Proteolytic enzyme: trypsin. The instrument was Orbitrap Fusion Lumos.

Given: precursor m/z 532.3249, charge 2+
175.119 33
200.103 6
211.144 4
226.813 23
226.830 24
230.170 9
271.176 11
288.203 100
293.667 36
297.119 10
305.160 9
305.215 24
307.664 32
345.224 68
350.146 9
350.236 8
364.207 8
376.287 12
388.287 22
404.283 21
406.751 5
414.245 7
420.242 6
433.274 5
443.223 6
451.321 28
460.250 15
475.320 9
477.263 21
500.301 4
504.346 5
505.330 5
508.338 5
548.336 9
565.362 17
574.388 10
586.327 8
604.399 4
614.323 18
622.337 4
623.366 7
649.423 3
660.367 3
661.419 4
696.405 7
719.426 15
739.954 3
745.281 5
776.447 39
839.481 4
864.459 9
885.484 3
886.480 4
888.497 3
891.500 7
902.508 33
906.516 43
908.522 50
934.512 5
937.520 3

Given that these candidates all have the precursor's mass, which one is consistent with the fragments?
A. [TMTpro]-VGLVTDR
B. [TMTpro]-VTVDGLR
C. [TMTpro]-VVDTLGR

Select B ([TMTpro]-VTVDGLR). For the b and y ions, the match counts are 4 for A, 10 for B and 5 for C.

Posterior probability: 95%
Peak labels: 175.119: y_1; 271.176: y_2-NH3; 288.203: y_2; 305.215: tag ion; 345.224: y_3; 376.287: a_1; 404.283: b_1; 443.223: y_4-NH3; 460.250: y_4; 505.330: b_2; 604.399: b_3; 660.367: y_6; 719.426: b_4; 776.447: b_5